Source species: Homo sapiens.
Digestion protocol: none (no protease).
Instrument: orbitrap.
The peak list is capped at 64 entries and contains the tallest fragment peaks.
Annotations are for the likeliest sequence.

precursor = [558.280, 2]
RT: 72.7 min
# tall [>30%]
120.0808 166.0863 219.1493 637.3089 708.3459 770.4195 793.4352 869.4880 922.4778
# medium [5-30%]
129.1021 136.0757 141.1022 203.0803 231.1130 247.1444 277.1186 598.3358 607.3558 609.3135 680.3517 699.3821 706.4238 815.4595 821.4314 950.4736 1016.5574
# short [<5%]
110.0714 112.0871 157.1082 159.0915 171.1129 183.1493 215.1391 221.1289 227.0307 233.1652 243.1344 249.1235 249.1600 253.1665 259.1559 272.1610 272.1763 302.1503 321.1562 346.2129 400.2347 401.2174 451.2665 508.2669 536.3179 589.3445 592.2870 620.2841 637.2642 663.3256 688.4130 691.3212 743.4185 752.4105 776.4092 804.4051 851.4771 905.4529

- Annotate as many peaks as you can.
  y1+ +F: 166.0863
b4+: 508.2669
b5+ +E: 637.3089
b6+ +A: 708.3459
b7+ +L: 821.4314
b8+ +E: 950.4736
y2-H2O+: 277.1186
b5-NH3+: 620.2841
b6-NH3+: 691.3212
b7-NH3+: 804.4051
a5+: 609.3135
a6+: 680.3517
a7+: 793.4352
a8+: 922.4778
imm. R-NH3: 112.0871
imm. F: 120.0808

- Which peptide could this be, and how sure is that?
  RFFGEALEF (confident, 99%)
Probably mixed in: VFVATFLRY, charge 2, m/z 558.32; its peaks: b2+ 247.1444, b3+ 346.2129, y3+ 451.2665, y4+ 598.3358, y5+ 699.3821, y6+ 770.4195, y7+ 869.4880, y8+ 1016.5574